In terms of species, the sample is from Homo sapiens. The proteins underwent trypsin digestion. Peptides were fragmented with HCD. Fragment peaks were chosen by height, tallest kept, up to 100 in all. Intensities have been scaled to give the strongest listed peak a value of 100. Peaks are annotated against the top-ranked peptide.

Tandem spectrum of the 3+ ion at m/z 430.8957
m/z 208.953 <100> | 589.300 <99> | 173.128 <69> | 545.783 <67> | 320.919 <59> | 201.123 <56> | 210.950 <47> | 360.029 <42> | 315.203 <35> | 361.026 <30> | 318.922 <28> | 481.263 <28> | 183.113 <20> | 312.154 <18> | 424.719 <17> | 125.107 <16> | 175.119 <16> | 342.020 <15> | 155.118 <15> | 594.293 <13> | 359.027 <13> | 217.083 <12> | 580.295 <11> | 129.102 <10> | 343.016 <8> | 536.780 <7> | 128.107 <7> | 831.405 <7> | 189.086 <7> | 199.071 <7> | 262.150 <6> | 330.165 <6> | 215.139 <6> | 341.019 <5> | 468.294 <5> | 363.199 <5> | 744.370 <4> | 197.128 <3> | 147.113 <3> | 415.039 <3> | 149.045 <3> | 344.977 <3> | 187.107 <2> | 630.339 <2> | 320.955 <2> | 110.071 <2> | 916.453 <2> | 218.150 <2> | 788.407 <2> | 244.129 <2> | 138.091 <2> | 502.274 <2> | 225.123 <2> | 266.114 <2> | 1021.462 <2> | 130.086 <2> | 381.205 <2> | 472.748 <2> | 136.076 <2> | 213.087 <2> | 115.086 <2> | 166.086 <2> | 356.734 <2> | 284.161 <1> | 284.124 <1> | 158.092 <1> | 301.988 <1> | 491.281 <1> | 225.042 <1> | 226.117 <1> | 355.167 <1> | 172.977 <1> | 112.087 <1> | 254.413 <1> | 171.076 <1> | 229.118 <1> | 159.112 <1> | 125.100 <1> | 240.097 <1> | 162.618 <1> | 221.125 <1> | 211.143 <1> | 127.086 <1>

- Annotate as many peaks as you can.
  175.119: y1, 262.150: y2, 363.199: y3, 381.205: y6 2+, 424.719: y7 2+, 481.263: y8 2+, 545.783: y9 2+, 589.300: y10 2+, 201.123: b2, 330.165: b3, 158.092: y1-NH3, 502.274: y4-NH3, 744.370: y6-NH3, 831.405: y7-NH3, 472.748: y8-NH3 2+, 536.780: y9-H2O 2+, 580.295: y10-H2O 2+, 183.113: b2-H2O, 312.154: b3-H2O, 173.128: a2, 171.076: int TS-H2O, 189.086: int TS, 199.071: int SE-H2O, 217.083: int SE, 112.087: imm R-NH3

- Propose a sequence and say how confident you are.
  LSELSNQRTSR
Est. probability: 0.99

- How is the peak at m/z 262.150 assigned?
  The ion y2 gives the peak at m/z 262.150; it corresponds to the last 2 residues (SR), charge 1+.

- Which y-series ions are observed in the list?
  y1, y2, y3, y6, y7, y8, y9 and y10.

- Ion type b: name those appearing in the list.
  b2 and b3.